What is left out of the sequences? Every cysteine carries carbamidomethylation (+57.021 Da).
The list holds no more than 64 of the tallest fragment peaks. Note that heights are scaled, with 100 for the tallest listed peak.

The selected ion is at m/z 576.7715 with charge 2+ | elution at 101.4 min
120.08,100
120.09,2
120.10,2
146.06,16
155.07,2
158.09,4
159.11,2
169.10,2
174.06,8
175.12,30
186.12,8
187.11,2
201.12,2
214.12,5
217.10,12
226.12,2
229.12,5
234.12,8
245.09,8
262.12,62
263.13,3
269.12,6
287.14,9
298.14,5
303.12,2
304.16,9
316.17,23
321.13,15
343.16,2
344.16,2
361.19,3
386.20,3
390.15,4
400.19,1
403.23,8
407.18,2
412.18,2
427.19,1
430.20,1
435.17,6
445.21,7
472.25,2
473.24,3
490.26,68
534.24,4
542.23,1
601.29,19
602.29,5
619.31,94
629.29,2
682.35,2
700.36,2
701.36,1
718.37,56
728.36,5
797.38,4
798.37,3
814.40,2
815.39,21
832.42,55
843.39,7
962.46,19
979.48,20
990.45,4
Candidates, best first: {"[Acetyl]-MFNVESVER": "99%"}
Elemental formula: C49H77N13O17S; Backbone bonds with an ion: 8 of 8; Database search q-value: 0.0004; Species: Mus musculus; Precursor neutral mass: 1151.528 Da; Order not shown by the fragments: none
Assigned peaks:
120.08,F immonium
619.31,y5
490.26,y4
262.12,internal-FN
718.37,y6
832.42,y7
175.12,y1
815.39,y7-NH3
979.48,y8
962.46,y8-NH3
601.29,y5-H2O
146.06,a1
321.13,b2
287.14,y2-NH3
304.16,y2
186.12,internal-NV-CO
403.23,y3
234.12,internal-FN-CO
174.06,b1
435.17,b3
214.12,internal-NV
229.12,internal-VE
534.24,b4
158.09,y1-NH3
361.19,internal-FNV
386.20,y3-NH3
187.11,internal-SV
700.36,y6-H2O
814.40,y7-H2O
201.12,internal-VE-CO
343.16,internal-NVE
472.25,y4-H2O
407.18,a3
169.10,internal-SV-H2O
159.11,internal-SV-CO
303.12,b2-H2O
430.20,internal-NVES

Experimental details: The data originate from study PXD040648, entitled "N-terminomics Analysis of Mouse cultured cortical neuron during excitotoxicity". Species: Mus musculus. The sample: strain: C57BL/6; material: primary cortical neurons (embryonic, 7 days in vitro); medium: neurobasal medium with B27; extract: N-terminal peptide enrichment (TAILS); fraction: fraction 1. The digestion used trypsin. MS/MS on LTQ Orbitrap, fragmentation by HCD.